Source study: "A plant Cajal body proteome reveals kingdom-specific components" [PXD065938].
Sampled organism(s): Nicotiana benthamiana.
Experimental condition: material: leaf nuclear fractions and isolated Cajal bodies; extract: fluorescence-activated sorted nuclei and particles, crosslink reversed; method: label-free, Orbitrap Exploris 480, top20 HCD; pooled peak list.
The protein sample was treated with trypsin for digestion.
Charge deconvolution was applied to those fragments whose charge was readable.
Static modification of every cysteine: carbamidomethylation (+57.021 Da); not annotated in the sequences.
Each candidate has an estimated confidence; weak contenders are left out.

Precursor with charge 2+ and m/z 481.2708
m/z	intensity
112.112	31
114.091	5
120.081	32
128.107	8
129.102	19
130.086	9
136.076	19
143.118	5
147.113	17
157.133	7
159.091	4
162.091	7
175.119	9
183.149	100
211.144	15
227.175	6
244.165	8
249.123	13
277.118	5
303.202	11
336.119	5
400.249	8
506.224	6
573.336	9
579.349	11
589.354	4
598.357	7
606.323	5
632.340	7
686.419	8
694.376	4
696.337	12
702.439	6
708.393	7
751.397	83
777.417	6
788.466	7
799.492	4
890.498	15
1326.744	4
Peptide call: [Delta:H(2)C(2)]-ALGDYLGVK
Assignment confidence: very low
Could also be: none in contention
Ions assigned: 129.102: y1-H2O; 130.086: y1-NH3; 136.076: Imm-Y; 147.113: y1; 183.149: a2; 211.144: b2; 303.202: y3; 336.119: GDY internal; 579.349: y5; 694.376: y6; 751.397: y7